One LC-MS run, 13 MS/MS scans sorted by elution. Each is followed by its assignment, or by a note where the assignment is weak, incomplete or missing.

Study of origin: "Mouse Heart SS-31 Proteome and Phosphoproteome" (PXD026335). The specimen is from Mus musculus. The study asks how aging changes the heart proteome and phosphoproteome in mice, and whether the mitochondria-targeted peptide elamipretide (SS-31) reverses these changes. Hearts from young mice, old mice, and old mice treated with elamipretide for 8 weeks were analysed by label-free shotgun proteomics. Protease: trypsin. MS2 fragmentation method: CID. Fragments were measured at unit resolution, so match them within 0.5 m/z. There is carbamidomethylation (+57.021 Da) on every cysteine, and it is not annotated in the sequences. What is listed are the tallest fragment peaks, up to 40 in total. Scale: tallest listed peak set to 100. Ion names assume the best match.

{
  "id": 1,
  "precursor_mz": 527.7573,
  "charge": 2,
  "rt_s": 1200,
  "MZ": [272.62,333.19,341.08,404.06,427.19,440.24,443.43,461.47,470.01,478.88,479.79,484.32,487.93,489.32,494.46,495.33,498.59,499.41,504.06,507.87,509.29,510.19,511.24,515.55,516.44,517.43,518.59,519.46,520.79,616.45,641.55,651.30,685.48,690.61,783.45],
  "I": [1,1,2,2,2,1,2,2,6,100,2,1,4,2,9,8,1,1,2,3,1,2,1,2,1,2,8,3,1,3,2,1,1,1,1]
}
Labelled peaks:
ion	m/z
y6+	616.45
y7-H3PO4+	685.48
b4-H3PO4+	440.24
a4+	510.19
parent-H3PO4++	478.88
parent-H2O++	518.59
What it could be: {"RDS[Phospho]VLAASR": "70%", "none of these": "30%"}

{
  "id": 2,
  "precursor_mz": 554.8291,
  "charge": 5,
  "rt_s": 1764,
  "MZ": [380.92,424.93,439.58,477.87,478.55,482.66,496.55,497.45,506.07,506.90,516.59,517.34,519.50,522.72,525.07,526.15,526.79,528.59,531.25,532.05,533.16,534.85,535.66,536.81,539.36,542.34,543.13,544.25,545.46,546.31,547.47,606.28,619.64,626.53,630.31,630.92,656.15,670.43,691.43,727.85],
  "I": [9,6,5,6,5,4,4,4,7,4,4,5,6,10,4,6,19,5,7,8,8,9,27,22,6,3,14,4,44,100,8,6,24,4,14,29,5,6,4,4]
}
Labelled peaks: nothing assigned
What it could be: none found

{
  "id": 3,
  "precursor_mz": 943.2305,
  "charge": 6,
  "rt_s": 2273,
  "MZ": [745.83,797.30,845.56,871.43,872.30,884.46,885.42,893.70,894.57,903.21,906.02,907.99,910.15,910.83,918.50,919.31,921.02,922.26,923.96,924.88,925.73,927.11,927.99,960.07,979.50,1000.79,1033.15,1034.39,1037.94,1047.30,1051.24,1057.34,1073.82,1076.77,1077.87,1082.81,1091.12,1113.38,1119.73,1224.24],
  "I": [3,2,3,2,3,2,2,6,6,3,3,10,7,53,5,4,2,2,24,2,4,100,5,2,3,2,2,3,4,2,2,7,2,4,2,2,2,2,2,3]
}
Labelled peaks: nothing assigned
What it could be: unidentified

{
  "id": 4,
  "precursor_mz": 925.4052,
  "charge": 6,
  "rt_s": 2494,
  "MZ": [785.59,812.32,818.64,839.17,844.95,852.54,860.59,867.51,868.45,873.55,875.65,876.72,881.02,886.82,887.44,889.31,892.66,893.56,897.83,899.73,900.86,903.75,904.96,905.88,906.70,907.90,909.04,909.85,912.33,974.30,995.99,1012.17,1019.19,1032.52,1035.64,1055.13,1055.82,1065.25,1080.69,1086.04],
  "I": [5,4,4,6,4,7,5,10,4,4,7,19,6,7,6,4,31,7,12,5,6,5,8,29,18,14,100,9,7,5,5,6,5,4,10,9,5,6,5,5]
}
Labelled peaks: nothing assigned
What it could be: none found

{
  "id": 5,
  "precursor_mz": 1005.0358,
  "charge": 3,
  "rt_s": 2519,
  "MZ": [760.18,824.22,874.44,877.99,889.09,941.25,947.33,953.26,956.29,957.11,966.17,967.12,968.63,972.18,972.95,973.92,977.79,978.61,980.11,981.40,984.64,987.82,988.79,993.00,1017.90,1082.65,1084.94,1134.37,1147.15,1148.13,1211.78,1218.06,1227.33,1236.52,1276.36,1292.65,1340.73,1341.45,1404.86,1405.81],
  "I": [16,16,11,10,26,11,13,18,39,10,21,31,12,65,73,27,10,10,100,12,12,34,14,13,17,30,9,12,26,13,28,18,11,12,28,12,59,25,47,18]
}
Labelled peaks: nothing assigned
What it could be: none found

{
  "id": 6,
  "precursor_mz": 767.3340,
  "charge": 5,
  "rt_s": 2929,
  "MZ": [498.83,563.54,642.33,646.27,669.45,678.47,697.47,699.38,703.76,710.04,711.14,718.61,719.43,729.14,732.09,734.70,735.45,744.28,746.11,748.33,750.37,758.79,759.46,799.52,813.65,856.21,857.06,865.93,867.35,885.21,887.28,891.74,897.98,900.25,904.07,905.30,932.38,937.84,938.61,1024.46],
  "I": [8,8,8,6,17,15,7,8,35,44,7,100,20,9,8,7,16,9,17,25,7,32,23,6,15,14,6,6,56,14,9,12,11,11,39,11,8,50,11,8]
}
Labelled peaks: nothing assigned
What it could be: no confident match

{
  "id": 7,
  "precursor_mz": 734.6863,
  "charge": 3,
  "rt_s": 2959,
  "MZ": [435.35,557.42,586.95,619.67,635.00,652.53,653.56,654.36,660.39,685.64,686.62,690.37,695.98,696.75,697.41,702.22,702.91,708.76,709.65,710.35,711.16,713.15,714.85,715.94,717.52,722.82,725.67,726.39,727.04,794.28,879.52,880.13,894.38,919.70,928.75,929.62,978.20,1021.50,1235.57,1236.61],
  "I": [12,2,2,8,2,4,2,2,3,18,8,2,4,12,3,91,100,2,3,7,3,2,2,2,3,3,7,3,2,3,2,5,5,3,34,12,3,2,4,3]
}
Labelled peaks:
ion	m/z
y17++	928.75
y18++ +V	978.20
b12+	1235.57
y8-H3PO4++	435.35
y17-H3PO4++	879.52
parent-H3PO4+++	702.22
b12+ iso1	1236.61
What it could be: {"SCVPAPRPSAPDLS[Phospho]PTRTGR": "75%", "SCVPAPRPSAPDLSPTRT[Phospho]GR": "5%", "SCVPAPRPSAPDLSPT[Phospho]RTGR": "5%", "none of these": "15%"}

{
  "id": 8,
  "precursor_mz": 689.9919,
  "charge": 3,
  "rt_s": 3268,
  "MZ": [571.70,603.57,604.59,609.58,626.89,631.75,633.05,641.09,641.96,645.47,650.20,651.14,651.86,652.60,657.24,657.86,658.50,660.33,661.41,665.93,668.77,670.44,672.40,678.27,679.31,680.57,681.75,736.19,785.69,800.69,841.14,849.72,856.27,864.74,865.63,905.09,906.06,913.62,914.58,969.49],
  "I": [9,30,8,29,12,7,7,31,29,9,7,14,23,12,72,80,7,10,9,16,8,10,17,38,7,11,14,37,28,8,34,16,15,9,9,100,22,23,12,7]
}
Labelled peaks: nothing assigned
What it could be: unassigned

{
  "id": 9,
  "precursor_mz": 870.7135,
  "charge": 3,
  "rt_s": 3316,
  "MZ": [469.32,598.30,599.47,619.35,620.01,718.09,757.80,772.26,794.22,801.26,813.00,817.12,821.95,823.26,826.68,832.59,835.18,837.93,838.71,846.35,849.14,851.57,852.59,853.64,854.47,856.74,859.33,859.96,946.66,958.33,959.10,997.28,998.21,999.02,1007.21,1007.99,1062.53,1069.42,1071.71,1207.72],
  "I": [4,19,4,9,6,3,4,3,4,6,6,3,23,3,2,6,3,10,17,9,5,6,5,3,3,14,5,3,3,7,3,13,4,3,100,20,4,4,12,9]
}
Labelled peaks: nothing assigned
What it could be: none found

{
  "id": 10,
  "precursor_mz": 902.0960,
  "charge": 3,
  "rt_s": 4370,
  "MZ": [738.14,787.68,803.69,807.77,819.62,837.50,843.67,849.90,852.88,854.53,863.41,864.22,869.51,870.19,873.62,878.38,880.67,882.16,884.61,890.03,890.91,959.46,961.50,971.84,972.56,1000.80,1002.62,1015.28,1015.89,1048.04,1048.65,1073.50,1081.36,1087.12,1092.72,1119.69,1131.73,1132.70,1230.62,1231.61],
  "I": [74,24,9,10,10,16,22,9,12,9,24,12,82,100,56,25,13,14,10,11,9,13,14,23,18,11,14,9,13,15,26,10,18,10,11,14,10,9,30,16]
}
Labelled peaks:
ion	m/z
y9+	961.50
y10+ +S	1048.65
y14++	738.14
y15++ +V	787.68
y17++ +TA	873.62
b10+	959.46
b12+ +TA	1131.73
b13+ +V	1230.62
y9-H3PO4+ or b18-H2O++	863.41
parent-H3PO4+++	869.51
b12+ iso1	1132.70
b13+ iso1	1231.61
What it could be: {"ETPATSSEGVTAVPSEISPS[Phospho]PPTPASK": "50%", "ETPATSSEGVTAVPSEISPSPPT[Phospho]PASK": "15%", "ETPATSSEGVTAVPSEISPSPPTPAS[Phospho]K": "10%", "ETPATSSEGVTAVPSEIS[Phospho]PSPPTPASK": "5%", "none of these": "20%"}

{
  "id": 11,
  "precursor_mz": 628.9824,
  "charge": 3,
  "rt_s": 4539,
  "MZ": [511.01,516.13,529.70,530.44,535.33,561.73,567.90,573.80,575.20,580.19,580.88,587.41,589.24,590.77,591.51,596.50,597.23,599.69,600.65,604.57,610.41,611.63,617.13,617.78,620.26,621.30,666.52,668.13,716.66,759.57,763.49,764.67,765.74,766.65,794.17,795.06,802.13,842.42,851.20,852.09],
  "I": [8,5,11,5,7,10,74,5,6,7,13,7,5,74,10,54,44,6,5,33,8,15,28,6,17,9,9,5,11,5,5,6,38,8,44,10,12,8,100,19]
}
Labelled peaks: nothing assigned
What it could be: none found

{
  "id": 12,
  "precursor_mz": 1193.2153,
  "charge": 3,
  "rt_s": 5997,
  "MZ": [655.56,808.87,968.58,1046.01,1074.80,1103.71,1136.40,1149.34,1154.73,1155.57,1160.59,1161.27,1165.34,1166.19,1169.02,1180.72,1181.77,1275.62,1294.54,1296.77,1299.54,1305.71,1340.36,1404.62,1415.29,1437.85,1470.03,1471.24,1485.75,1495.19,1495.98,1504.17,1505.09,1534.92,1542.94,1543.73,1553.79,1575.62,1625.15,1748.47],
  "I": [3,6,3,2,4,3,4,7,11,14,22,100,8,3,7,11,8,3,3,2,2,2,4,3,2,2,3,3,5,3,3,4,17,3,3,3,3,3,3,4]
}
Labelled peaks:
ion	m/z
y8+	968.58
y18++	1046.01
y27++	1542.94
b22++	1180.72
b24++ +YS	1305.71
b27++ +SKL	1470.03
y6-H3PO4+	655.56
b24-H2O++	1296.77
b28-H3PO4++	1504.17
parent-H3PO4+++	1160.59
What it could be: {"TASAYDYGYSHGLTDSSLLLEDYSSKLS[Phospho]PQTK": "65%", "TASAYDYGYSHGLTDSSLLLEDYSS[Phospho]KLSPQTK": "10%", "none of these": "25%"}

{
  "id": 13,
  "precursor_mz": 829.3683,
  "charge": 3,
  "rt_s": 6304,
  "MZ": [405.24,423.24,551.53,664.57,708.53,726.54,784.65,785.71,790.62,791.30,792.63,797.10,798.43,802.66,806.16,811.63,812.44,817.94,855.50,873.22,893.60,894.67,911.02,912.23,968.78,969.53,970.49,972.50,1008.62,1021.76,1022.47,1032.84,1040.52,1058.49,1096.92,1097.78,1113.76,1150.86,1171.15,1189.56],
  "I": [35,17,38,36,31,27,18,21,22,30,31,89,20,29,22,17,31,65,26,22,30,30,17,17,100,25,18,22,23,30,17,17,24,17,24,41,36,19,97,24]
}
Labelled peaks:
ion	m/z
y3+ +EFK	423.24
y4+ +Q	551.53
y5+ +I	664.57
y6+ +Q	792.63
y7+ +T	893.60
y8+ +Q	1021.76
y9+ +E	1150.86
b10+	1058.49
b11+ +M	1189.56
b16++	912.23
b17++ +I	968.78
b18++ +Q	1032.84
b8-H3PO4+	726.54
b10-H2O+	1040.52
parent-H3PO4+++	797.10
What it could be: {"IEGGSS[Phospho]NVFSMFEQTQIQEFK": "50%", "IEGGS[Phospho]SNVFSMFEQTQIQEFK": "45%"}